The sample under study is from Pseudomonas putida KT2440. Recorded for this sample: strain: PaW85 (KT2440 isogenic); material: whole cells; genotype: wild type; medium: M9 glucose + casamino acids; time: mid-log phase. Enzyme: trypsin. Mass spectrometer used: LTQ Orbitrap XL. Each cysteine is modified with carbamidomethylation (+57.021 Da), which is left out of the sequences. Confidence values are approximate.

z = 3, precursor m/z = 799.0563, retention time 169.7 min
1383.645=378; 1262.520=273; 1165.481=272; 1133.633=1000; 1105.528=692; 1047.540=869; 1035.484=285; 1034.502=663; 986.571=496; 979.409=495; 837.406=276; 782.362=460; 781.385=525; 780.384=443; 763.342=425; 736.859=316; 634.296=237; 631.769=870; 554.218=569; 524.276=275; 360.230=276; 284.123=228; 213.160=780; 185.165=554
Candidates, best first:
1. LVIHPPLTDFPGESEEADCLR: probable, 90%
Modifications: only the fixed ones
Calculated mass: 2394.1526 Da
Explained intensity: 51%
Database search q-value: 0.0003
Protein: Lipid A biosynthesis acyltransferase (htrB, Q88M40)
Order not fixed by the main ion series: L1-V2, H4-D9, G12-E13, S14-E15, A17-R21
Explained peaks:
634.296  y(5)
763.342  y(6) +E
979.409  y(8) +SE
1165.481  y(10) +GE
1262.520  y(11) +P
631.769  y(11)++
1035.484  y(18)++
213.160  b(2) +LV
986.571  b(9)
1133.633  b(10) +F
185.165  a(2)
284.123  internal-PGE